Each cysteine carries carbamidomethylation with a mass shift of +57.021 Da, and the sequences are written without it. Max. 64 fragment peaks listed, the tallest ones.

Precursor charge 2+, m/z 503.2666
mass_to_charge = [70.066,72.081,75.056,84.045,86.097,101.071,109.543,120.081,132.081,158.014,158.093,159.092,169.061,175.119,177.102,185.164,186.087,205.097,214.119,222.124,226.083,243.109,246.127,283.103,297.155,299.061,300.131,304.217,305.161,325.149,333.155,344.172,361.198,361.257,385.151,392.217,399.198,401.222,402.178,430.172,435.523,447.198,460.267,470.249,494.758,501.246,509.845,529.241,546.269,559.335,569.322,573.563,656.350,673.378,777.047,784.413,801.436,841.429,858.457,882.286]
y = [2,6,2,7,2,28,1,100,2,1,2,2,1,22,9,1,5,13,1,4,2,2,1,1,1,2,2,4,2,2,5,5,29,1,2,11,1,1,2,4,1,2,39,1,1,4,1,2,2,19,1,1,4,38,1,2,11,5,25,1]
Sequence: FGQNVVWR
ID confidence: very high
Also possible: n/a
Modifications: none
Chemical formula: C47H68N14O11
Protein's organism: Synechocystis sp.
Order not shown by the fragments: none
Identified fragments: 72.08 -> imm. V, 84.05 -> imm. Q-NH3, 101.07 -> imm. Q, 120.08 -> imm. F, 158.09 -> y1-NH3, 159.09 -> imm. W, 175.12 -> y1, 177.10 -> a2, 186.09 -> internal GQ, 205.10 -> b2, 214.12 -> internal NV, 243.11 -> internal QN, 300.13 -> internal GQN, 305.16 -> a3, 333.16 -> b3, 344.17 -> y2-NH3, 361.20 -> y2, 399.20 -> internal GQNV, 401.22 -> y6++, 430.17 -> b4-NH3, 447.20 -> b4, 460.27 -> y3, 494.76 -> p-NH3++, 529.24 -> b5-NH3, 546.27 -> b5, 559.34 -> y4, 656.35 -> y5-NH3, 673.38 -> y5, 784.41 -> y6-NH3, 801.44 -> y6, 841.43 -> y7-NH3, 858.46 -> y7

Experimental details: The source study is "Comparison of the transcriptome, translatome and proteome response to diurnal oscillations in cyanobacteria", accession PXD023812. The specimen is from Synechocystis sp. PCC 6803 substr. GT-I. Sample details: strain: PCC 6803 substrain GT-I; material: cells; medium: BG-11; setting: turbidostat photobioreactor, artificial day-night light regime, 7% CO2. Digestion was done with trypsin. Precursors were fragmented using HCD; instrument: Q Exactive HF.